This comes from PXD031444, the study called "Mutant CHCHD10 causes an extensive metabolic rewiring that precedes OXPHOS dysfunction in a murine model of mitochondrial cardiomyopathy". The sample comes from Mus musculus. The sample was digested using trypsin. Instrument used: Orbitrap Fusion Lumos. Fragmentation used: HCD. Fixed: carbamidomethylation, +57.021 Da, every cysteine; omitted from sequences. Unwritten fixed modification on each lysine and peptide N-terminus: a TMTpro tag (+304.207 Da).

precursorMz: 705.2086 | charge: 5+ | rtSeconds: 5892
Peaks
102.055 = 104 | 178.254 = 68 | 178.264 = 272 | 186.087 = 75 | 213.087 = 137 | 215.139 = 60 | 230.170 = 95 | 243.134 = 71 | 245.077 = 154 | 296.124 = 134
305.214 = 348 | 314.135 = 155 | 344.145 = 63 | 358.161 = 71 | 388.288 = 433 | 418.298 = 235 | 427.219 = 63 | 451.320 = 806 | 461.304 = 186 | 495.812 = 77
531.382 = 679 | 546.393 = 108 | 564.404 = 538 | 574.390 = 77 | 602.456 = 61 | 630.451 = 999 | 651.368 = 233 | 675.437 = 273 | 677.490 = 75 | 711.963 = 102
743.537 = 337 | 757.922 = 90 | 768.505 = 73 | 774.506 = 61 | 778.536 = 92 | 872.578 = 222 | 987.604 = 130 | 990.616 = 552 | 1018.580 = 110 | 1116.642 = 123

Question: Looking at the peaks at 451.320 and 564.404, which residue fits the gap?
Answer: Delta = 113.084; match: leucine or isoleucine (L/I) (residue mass 113.084).

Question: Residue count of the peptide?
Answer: Residues: 23.

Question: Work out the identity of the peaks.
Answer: 451.320 [y(1)+], 564.404 [y(2)+], 677.490 [y(3)+], 778.536 [y(4)+], 990.616 [y(6)+], 495.812 [y(6)++], 711.963 [y(7)++], 768.505 [y(8)++], 418.298 [b(1)+], 531.382 [b(2)+], 630.451 [b(3)+], 743.537 [b(4)+], 872.578 [b(5)+], 987.604 [b(6)+], 1116.642 [b(7)+], 546.393 [y(2)-H2O+], 602.456 [a(3)+], 186.087 [internal NA], 213.087 [internal PD], 215.139 [internal TL], 243.134 [internal LE], 245.077 [internal ED], 296.124 [internal PDT-H2O], 314.135 [internal PDT], 344.145 [internal VDE], 358.161 [internal LED], 427.219 [internal PDTL], 675.437 [internal ELK], 774.506 [internal VELK], 102.055 [immonium E], 305.214 [tag ion]

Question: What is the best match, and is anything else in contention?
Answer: LLVLEDENANVDEVELKPDTLIK [99%]

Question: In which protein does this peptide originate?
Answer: Cullin-1 (Cul1, Q9WTX6), residues 648 to 670.

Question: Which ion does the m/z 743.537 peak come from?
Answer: What appears at m/z 743.537 is b(4)+, namely the first 4 residues (LLVL), charge 1+.